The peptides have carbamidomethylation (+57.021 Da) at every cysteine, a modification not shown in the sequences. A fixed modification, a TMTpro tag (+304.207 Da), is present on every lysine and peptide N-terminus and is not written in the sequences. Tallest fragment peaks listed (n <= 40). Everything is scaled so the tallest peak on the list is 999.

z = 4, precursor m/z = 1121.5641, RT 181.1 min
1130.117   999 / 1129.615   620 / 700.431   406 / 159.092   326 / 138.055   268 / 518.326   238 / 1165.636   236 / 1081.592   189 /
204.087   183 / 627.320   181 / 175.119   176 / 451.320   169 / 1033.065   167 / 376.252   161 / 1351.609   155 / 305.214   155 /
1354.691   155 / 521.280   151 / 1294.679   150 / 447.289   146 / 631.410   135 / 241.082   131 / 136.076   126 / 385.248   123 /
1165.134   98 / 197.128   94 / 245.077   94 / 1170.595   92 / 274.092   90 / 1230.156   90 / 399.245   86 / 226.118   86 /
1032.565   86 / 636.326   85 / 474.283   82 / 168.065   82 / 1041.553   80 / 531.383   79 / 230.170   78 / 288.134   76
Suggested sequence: AAALS(ph)PEDETWEVLEEAPPPVFPLRPGGLPGLCEWLR
Estimated probability: 90%
PTMs: phosphorylation on S5; Calculated mass: 4482.2296 Da; Error: -0.5 ppm; Share of listed intensity explained: 67%; Bond coverage: 10 of 36; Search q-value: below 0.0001; Protein match: Immunity-related GTPase family Q protein (IRGQ, Q8WZA9); Residues whose order the peaks leave open: S5-E16, P20-R25, P26-E34, W35-L36
Fragment assignments:
159.09  immonium W
175.12  y(1)
197.13  internal PV
245.08  internal ED
288.13  internal TW
305.21  cleaved tag
376.25  b(1)
447.29  b(2)
474.28  y(3)
518.33  b(3)
631.41  b(4)
700.43  b(5)-H3PO4
1032.57  y(18)++
1033.07  y(18)++ M+1
1041.55  b(8)-H3PO4
1129.62  y(20)++
1130.12  y(20)++ M+1
1165.13  y(21)++
1165.64  y(21)++ M+1
1170.60  b(9)-H3PO4
1351.61  b(10)-H2O
1354.69  y(12)

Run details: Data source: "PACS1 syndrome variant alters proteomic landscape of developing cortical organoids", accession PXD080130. Sampled organism(s): Homo sapiens. Conditions of this sample: material: cortical organoids. Protease used: trypsin. Acquired on Orbitrap Fusion Lumos with HCD.